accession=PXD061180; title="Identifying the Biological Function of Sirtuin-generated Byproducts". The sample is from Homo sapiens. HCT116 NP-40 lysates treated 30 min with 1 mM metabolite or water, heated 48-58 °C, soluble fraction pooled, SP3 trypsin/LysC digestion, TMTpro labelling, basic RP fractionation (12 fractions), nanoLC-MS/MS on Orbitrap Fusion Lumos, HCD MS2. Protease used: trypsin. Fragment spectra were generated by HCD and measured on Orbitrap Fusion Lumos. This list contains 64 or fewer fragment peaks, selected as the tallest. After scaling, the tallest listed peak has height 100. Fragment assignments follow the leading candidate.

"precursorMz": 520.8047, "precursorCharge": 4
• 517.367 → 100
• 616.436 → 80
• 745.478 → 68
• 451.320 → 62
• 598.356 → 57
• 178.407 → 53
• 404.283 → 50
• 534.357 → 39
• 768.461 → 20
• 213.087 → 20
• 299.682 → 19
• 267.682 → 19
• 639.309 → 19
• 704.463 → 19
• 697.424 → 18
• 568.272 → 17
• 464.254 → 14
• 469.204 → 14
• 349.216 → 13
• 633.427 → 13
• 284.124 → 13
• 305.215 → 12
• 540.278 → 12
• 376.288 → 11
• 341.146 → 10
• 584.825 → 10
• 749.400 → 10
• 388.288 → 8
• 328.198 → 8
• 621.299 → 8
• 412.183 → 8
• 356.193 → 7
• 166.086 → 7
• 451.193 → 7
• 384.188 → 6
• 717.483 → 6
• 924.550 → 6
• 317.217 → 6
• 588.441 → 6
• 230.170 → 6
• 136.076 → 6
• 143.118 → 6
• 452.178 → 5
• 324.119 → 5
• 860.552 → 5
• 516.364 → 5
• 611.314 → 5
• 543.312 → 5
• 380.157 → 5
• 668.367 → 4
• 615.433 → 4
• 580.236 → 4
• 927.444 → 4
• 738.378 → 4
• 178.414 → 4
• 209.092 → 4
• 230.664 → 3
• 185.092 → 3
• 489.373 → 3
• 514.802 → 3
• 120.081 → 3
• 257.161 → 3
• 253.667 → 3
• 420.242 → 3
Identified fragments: {"internal PD-CO": 185.09, "internal PD": 213.09, "y2-CH4SO²⁺": 267.68, "internal PDA": 284.12, "y2²⁺": 299.68, "cleaved tag": 305.22, "y3-CH4SO²⁺": 317.22, "internal PDAG": 341.15, "y3²⁺": 349.22, "a1": 376.29, "b1": 404.28, "internal PDAGA": 412.18, "y1": 451.32, "internal PDAGAG": 469.20, "a2": 489.37, "b2": 517.37, "y2-CH4SO": 534.36, "a3": 588.44, "y2": 598.36, "b3": 616.44, "y3-CH4SO": 633.43, "y11²⁺": 668.37, "y3": 697.42, "y4-CH4SO": 704.46, "a4": 717.48, "b4": 745.48, "y4": 768.46, "y6-CH4SO": 860.55, "y6": 924.55}
Sequence: [TMTpro]-VLVEPDAGAGVAVM[Oxidation]K[TMTpro]
ID confidence: 99%
Precursor mass error: +0.1 ppm | Residues the ladder does not order: P5-A9, G10-V11